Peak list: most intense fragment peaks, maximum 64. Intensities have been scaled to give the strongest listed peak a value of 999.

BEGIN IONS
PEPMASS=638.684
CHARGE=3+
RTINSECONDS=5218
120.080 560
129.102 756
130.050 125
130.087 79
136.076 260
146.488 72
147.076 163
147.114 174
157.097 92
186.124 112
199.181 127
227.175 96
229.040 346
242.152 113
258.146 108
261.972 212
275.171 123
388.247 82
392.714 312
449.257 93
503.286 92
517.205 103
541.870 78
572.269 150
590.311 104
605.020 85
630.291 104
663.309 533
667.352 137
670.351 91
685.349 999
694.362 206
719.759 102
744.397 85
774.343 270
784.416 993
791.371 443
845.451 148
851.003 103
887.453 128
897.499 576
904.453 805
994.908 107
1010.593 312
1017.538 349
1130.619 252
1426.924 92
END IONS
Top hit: [Carbamidomethyl]-KSDPSIVLLLQC[Carbamidomethyl]DIQK
Estimated probability: 60%
Also possible: K[Carbamidomethyl]SDPSIVLLLQC[Carbamidomethyl]DIQK - 15%; KSD[Carbamidomethyl]PSIVLLLQC[Carbamidomethyl]DIQK - 10%; none of these - 15%
Same sequence; the site is what is uncertain.
Species: Homo sapiens
Neutral mass: 1913.030 Da
Peak identities (best match): 129.102: y(1)-H2O; 130.087: y(1)-NH3; 147.114: y(1); 186.124: b(1); 199.181: internal LL-CO; 227.175: internal LL; 242.152: internal LQ; 258.146: y(2)-NH3; 275.171: y(2); 392.714: b(7)++; 449.257: b(8)++; 503.286: y(4); 517.205: internal LQC[Carbamidomethyl]D; 572.269: b(5); 663.309: y(5); 667.352: b(6)-H2O; 685.349: b(6); 774.343: y(6)-NH3; 784.416: b(7); 791.371: y(6); 897.499: b(8); 904.453: y(7); 1010.593: b(9); 1017.538: y(8); 1130.619: y(9)

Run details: In terms of species, the sample is from Homo sapiens. Experimental condition: material: frontal cortex; clinical group: Alzheimer's disease. Digestion enzyme: Lys-N. Note that the data were acquired on Orbitrap Eclipse with HCD fragmentation.